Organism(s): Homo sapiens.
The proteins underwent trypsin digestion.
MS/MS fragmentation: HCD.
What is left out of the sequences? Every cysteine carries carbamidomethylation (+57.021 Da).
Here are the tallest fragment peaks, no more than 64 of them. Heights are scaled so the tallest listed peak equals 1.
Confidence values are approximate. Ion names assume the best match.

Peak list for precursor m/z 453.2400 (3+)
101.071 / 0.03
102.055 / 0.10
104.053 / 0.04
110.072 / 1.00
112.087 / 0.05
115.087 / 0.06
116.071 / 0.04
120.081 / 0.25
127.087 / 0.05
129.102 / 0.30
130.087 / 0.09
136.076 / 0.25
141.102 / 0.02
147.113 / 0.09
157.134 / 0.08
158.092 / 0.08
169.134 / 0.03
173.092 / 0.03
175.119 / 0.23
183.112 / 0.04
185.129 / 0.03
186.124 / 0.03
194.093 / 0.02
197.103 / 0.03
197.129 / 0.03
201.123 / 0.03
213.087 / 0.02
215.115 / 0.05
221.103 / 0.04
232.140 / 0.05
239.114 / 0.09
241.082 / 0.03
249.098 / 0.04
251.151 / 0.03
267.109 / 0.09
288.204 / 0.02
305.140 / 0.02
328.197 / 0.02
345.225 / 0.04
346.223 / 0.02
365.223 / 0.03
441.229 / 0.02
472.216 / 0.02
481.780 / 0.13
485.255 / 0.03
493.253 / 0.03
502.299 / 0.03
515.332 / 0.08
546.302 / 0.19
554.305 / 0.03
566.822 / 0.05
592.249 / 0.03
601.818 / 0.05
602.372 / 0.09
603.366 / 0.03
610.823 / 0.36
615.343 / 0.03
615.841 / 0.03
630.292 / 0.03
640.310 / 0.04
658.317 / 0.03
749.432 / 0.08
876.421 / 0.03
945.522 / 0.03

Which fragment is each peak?
mz,ion
175.119,y1
232.140,y2
345.225,y3
515.332,y5
749.432,y7
481.780,y9²⁺
546.302,y10²⁺
610.823,y11²⁺
267.109,b2
305.140,b5²⁺
158.092,y1-NH3
215.115,y2-NH3
328.197,y3-NH3
945.522,y9-NH3
601.818,y11-H2O²⁺
249.098,b2-H2O
592.249,b5-NH3
239.114,a2
472.216,internal-EEGR
102.055,immonium E
110.072,immonium H
112.087,immonium R-NH3
120.081,immonium F

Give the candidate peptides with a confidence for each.
HEEGRFSGLLGR
Reliability: 90%
Next best: none

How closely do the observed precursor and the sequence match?
theoretical_mz=453.2372; error=+6.1 ppm.

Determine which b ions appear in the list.
b2 and b5.

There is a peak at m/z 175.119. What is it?
m/z 175.119: y1, the last residue (R), charge 1+.

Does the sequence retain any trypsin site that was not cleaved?
Yes, 1; the enzyme did not cut after R5.